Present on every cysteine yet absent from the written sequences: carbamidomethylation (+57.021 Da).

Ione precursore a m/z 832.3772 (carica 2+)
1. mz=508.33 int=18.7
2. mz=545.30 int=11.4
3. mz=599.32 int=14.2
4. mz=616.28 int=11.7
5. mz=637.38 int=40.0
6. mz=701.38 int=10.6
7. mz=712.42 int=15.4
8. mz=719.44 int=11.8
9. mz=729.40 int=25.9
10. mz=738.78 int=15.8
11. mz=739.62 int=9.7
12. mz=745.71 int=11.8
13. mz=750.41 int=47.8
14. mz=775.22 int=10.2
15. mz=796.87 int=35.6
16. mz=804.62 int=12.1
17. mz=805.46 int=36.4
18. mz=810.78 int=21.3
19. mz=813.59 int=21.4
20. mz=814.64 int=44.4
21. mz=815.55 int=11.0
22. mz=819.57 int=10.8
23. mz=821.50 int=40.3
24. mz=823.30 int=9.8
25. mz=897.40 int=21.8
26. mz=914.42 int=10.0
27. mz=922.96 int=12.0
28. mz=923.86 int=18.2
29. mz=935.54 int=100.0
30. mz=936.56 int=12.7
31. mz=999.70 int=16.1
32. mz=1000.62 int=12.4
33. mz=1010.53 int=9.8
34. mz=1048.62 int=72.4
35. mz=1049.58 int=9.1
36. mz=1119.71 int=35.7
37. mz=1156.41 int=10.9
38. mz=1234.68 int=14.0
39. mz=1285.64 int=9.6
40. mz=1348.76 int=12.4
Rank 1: ADENDALNALEETMK
P(correct): 0.99
Precursor error: -0.5 ppm; Cleavages seen: 11 of 14; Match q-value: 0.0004; Protein: Phosphocarrier protein HPr (ptsH, P08877); Protein positions: 68-82; Species: Bacillus subtilis; Measured neutral mass: 1662.740 Da; Peptide ends: one end was not made by the enzyme
Peaks accounted for:
* 508.33 = y4+
* 545.30 = b5+
* 599.32 = b6-NH3+
* 616.28 = b6+
* 637.38 = y5+
* 701.38 = a7+
* 712.42 = b7-NH3+
* 729.40 = b7+
* 750.41 = y6+
* 796.87 = y14++
* 821.50 = y7+
* 823.30 = precursor-H2O++
* 897.40 = b9-NH3+
* 914.42 = b9+
* 935.54 = y8+
* 936.56 = y8+ M+1
* 1010.53 = b10-NH3+
* 1048.62 = y9+
* 1049.58 = y9+ M+1
* 1119.71 = y10+
* 1234.68 = y11+
* 1285.64 = b12+
* 1348.76 = y12+

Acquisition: Taxonomy: Bacillus subtilis subsp. subtilis str. 168. Experimental condition: strain: 168 trp+; material: cells (intracellular proteins); extract: Lys-C digest; method: LTQ Orbitrap Elite, CID. Spectra were acquired by CID fragmentation. Fragment m/z values are accurate only to about 0.5.